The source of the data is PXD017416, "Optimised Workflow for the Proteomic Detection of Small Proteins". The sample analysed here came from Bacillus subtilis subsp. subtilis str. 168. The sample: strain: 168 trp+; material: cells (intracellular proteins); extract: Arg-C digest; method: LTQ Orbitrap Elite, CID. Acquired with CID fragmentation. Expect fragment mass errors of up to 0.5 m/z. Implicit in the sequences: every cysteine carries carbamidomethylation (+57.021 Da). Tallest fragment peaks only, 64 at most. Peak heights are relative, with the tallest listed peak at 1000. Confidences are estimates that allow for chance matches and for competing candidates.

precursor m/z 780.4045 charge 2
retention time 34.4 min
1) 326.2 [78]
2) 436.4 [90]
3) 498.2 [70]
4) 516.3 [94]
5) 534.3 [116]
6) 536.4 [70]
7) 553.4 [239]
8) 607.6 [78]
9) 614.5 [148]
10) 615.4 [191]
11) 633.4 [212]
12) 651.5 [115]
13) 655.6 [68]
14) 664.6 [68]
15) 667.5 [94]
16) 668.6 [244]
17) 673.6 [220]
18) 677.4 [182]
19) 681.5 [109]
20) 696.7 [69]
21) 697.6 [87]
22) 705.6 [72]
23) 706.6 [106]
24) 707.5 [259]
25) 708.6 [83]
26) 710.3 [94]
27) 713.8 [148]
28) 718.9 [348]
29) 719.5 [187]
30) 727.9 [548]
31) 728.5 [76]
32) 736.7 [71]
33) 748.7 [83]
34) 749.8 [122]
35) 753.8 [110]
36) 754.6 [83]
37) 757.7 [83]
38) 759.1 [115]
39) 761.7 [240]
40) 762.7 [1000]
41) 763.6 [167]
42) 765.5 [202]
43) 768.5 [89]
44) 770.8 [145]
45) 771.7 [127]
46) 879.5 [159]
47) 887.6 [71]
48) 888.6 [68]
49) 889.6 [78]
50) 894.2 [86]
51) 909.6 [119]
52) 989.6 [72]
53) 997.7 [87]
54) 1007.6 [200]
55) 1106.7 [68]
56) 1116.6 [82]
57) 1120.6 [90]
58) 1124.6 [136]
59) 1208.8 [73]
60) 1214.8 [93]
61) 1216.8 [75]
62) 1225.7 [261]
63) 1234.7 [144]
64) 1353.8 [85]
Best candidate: (+26)-SLVNLQNNSQTKTS (85%)
Modified residues: an acetaldehyde adduct on the N-terminus; Calculated monoisotopic mass: 1558.7951 Da; Error: -0.4 ppm; Intensity explained: 42%; Cleavages seen: 11 of 13; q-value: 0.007; From protein: Uncharacterized protein YdjO (ydjO, O34759); Position in protein: 56-69; Residues whose order the peaks leave open: S1-L2, S9-Q10
Assigned peaks:
mz,ion
326.2,b3
436.4,y4
536.4,b5-17
553.4,b5
633.4,y6-18
651.5,y6
664.6,b6-17
667.5,y12^2
677.4,b12^2
681.5,b6
718.9,b13-18^2
727.9,b13^2
765.5,y7
879.5,y8
909.6,b8
989.6,y9-18
1007.6,y9
1106.7,b10-18
1120.6,y10
1124.6,b10
1208.8,b11-17
1216.8,y11-18
1225.7,b11
1234.7,y11
1353.8,b12